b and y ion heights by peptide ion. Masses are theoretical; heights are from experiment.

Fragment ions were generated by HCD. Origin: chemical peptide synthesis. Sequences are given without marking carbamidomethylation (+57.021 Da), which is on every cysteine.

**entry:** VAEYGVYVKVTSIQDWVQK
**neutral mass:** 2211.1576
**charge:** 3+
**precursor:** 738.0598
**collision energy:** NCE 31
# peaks
  147.113=13 y1
  171.113=100 b2
  275.171=24 y2
  300.155=49 b3
  374.240=15 y3
  402.206=1 y6 2+
  463.219=5 b4
  520.240=9 b5
  560.319=22 y4
  619.309=5 b6
  666.370=15 y11 2+
  675.346=14 y5
  715.904=7 y12 2+
  782.372=4 b7
  797.435=15 y13 2+
  803.405=18 y6
  846.970=5 y14 2+
  875.480=25 y15 2+
  881.440=2 b8
  916.489=7 y7
  957.012=21 y16 2+
  1003.521=15 y8
  1009.535=2 b9
  1021.533=21 y17 2+
  1057.052=18 y18 2+
  1104.568=24 y9
  1108.604=2 b10
  1203.637=18 y10
  1331.732=15 y11
  1430.800=4 y12
  1593.864=2 y13

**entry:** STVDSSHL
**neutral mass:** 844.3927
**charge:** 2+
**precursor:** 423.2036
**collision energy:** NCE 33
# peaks
  189.087=46 b2
  269.161=86 y2
  329.164=1 y6 2+
  356.193=24 y3
  443.225=40 y4
  558.252=100 y5
  657.320=59 y6
  758.368=2 y7

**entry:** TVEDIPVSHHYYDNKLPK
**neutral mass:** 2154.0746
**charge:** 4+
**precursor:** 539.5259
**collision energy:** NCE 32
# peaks
  147.113=11 y1
  201.123=72 b2
  244.166=72 y2
  300.197=6 y5 2+
  330.166=5 b3
  357.250=8 y3
  439.243=1 y7 2+
  445.193=7 b4
  520.774=3 y8 2+
  533.276=69 y13 3+
  558.277=14 b5
  570.970=6 y14 3+
  589.304=8 y9 2+
  599.388=7 y5
  609.313=2 y15 3+
  652.327=4 y16 3+
  655.330=1 b6
  657.833=7 y10 2+
  670.330=2 b17 3+
  701.349=25 y11 2+
  714.414=4 y6
  721.341=3 b12 2+
  750.883=14 y12 2+
  799.410=100 y13 2+
  855.952=4 y14 2+
  877.478=6 y7
  913.465=5 y15 2+
  1040.541=6 y8
  1177.600=5 y9

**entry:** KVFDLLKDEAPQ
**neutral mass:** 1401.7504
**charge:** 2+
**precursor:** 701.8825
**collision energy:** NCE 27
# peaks
  147.076=11 y1
  228.171=6 b2
  244.129=100 y2
  315.166=6 y3
  375.239=3 b3
  444.209=3 y4
  490.266=7 b4
  580.322=2 b10 2+
  603.350=5 b5
  628.848=10 b11 2+
  687.331=8 y6
  716.434=7 b6
  800.415=6 y7
  844.529=3 b7
  913.499=4 y8
  959.556=2 b8
  1028.526=3 y9
  1088.599=5 b9
  1159.636=34 b10
  1175.594=10 y10
  1274.663=3 y11

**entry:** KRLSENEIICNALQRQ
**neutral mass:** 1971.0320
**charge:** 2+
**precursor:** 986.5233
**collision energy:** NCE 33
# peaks
  147.076=100 y1
  285.203=70 b2
  303.178=31 y2
  485.769=45 b8 2+
  544.320=22 y4
  614.362=52 b5
  615.357=41 y5
  679.348=33 b11 2+
  714.867=33 b12 2+
  728.405=27 b6
  729.400=31 y6
  857.448=73 b7
  889.431=74 y7
  913.489=74 b15 2+
  970.532=62 b8

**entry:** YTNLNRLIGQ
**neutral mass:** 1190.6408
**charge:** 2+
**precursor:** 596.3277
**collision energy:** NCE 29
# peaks
  147.076=42 y1
  204.098=100 y2
  317.182=10 y3
  407.251=4 y7 2+
  430.266=2 y4
  514.796=1 y9 2+
  586.367=14 y5
  700.410=79 y6
  813.494=32 y7
  927.537=21 y8
  1028.585=5 y9

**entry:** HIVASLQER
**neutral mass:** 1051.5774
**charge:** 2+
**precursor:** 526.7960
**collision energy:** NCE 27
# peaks
  175.119=3 y1
  251.150=55 b2
  350.219=8 b3
  421.256=3 b4
  545.304=2 y4
  632.336=6 y5
  703.373=20 y6
  802.442=100 y7
  915.526=19 y8

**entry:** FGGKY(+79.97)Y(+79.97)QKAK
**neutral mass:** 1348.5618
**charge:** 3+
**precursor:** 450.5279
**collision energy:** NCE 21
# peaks
  147.113=3 y1
  205.097=7 b2
  218.150=3 y2
  346.245=2 y3
  438.640=2 b6 2+
  480.685=2 y6 2+
  502.669=2 b7 2+
  544.732=2 y7 2+
  566.717=6 b8 2+
  573.243=32 y8 2+
  601.754=100 y9 2+

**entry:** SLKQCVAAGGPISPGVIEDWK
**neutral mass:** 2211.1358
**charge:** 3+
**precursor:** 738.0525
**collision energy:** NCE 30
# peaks
  147.113=7 y1
  201.123=8 b2
  333.192=30 y2
  358.692=4 b6 2+
  394.210=2 b7 2+
  448.219=10 y3
  457.277=6 b4
  472.248=24 y8 2+
  486.750=4 b10 2+
  515.764=8 y9 2+
  535.277=4 b11 2+
  577.262=13 y4
  617.308=5 b5
  620.832=7 y11 2+
  635.335=2 b13 2+
  690.346=21 y5
  716.376=10 b6
  787.413=7 b7
  789.414=5 y6
  846.436=21 y7
  858.450=9 b8
  915.472=6 b9
  943.488=100 y8
  972.493=33 b10
  1030.520=61 y9
  1069.546=2 b11
  1143.604=7 y10
  1182.630=5 b12
  1240.657=10 y11
  1269.662=2 b13
  1354.700=5 y13

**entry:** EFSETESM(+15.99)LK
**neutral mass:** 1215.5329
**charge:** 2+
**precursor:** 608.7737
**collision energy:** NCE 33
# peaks
  147.113=14 y1
  260.197=20 y2
  277.118=21 b2
  364.150=4 b3
  407.232=11 y3
  494.264=54 y4
  623.307=45 y5
  724.355=100 y6
  853.397=28 y7
  940.429=82 y8

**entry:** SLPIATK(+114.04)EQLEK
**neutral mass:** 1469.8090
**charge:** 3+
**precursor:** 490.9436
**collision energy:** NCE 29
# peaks
  147.113=13 y1
  201.123=29 b2
  276.155=7 y2
  389.239=7 y3
  444.743=3 y6 2+
  495.267=4 y7 2+
  517.298=8 y4
  530.785=12 y8 2+
  587.327=6 y9 2+
  635.854=100 y10 2+
  646.341=14 y5
  888.479=6 y6
  989.526=14 y7
  1060.563=47 y8
  1173.647=6 y9

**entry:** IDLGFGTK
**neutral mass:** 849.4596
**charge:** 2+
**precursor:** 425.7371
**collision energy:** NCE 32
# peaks
  147.113=10 y1
  229.118=37 b2
  248.160=15 y2
  305.182=39 y3
  452.250=22 y4
  509.272=57 y5
  622.356=76 y6
  737.383=100 y7

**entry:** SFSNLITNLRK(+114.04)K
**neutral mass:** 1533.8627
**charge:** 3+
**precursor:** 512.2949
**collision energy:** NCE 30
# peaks
  147.113=2 y1
  235.108=16 b2
  322.140=3 b3
  386.743=1 y5 2+
  389.251=1 y2
  437.267=13 y6 2+
  493.809=27 y7 2+
  545.352=2 y3
  549.267=1 b5
  550.351=18 y8 2+
  607.372=19 y9 2+
  650.888=100 y10 2+
  658.436=2 y4
  724.423=4 y11 2+
  772.479=4 y5
  873.526=15 y6
  986.611=6 y7
  1099.695=1 y8

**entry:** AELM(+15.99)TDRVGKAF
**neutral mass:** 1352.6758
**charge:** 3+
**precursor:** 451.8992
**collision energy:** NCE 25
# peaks
  166.086=3 y1
  201.087=25 b2
  237.123=3 y2
  314.171=2 b3
  339.208=1 y6 2+
  396.722=2 y7 2+
  422.240=2 y4
  447.246=10 y8 2+
  520.763=25 y9 2+
  559.287=2 b10 2+
  577.305=100 y10 2+
  641.827=18 y11 2+
  893.484=5 y8